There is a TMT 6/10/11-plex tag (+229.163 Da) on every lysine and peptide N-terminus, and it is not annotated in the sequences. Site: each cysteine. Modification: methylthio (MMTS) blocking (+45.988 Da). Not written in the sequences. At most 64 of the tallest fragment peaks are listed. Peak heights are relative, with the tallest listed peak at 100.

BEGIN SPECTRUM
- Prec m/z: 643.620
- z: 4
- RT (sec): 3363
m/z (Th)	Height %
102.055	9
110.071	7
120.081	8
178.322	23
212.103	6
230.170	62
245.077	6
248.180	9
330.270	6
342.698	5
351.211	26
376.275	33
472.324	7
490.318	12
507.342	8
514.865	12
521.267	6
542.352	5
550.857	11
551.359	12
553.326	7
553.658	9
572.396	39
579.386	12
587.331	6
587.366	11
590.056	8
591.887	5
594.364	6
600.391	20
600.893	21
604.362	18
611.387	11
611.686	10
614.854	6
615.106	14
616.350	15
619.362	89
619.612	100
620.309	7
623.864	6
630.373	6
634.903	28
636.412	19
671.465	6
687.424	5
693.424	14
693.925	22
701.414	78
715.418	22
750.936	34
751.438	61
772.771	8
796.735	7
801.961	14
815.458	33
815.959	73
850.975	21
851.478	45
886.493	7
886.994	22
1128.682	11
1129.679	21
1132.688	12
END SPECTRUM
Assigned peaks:
102.06	imm. E
230.17	intact tag
342.70	y4-NH3²⁺
351.21	y4²⁺
376.28	y1
490.32	y2
507.34	b5²⁺
550.86	b6²⁺
551.36	b6²⁺ 13C
587.33	y3-NH3
600.39	b7²⁺
600.89	b7²⁺ 13C
604.36	y3
693.42	b9²⁺
693.93	b9²⁺ 13C
701.41	y4
750.94	b10²⁺
751.44	b10²⁺ 13C
815.46	b11²⁺
850.98	b12²⁺
886.49	b13²⁺
Putative peptide: EKLIASVADDEAAVPNNK (confidence 99%)
PTMs: only the fixed ones | Formula: C104[13C]12H194N25[15N]3O36 | Calculated mass: 2570.4524 Da | Share of listed intensity explained: 41% | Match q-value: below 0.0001 | Protein's organism: Mus musculus | Measured neutral mass: 2570.451 Da

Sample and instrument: Source species: Mus musculus. Sample conditions: strain: C57BL/6J; material: quadriceps muscle; extract: TiO2 phosphopeptide enrichment (acetyl-lysine flow-through); sex: female; mixed groups: young, aged, aged + Corylin, pooled reference. Proteins were proteolysed with trypsin. Acquisition was done on Orbitrap Fusion Lumos.